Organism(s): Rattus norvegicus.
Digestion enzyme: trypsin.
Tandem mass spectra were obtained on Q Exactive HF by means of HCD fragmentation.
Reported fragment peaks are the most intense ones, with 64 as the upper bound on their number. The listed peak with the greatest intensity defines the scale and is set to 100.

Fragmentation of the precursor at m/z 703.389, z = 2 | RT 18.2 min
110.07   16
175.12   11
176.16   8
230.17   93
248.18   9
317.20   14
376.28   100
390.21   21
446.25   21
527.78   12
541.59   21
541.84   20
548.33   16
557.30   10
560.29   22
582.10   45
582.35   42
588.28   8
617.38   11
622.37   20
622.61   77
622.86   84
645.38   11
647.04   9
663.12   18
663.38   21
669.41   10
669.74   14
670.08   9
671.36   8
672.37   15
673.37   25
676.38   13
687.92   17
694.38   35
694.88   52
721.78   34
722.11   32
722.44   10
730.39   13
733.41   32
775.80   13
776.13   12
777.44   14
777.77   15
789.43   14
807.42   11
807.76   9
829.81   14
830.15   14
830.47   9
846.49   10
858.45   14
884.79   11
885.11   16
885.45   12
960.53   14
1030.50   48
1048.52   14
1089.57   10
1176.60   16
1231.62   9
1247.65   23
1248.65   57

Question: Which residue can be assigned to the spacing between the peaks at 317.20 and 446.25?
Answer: Spacing 129.05 -> glutamate (E), residue mass 129.04.

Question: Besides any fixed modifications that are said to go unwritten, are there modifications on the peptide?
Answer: Yes, the peptide carries a TMT 6/10/11-plex tag on the N-terminus and a TMT 6/10/11-plex tag on K9.

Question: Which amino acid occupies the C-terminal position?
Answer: Lysine (K).

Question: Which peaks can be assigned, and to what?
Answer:
mz,ion
230.17,cleaved tag
317.20,b_1
376.28,y_1
446.25,b_2
548.33,y_3
560.29,b_3
645.38,a_4
673.37,b_4
676.38,y_4
694.38,parent-H2O^2
694.88,parent-NH3^2
733.41,y_5
846.49,y_6
858.45,b_6
960.53,y_7
1030.50,b_8
1089.57,y_8

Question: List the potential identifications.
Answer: (+229.16)-SENLGQGDK(+229.16)
How sure: very high, 99%

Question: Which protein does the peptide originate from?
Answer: Replication protein A subunit (Rpa1, Q7TP21), residues 508 to 516.

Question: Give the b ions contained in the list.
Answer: b1, b2, b3, b4, b6 and b8.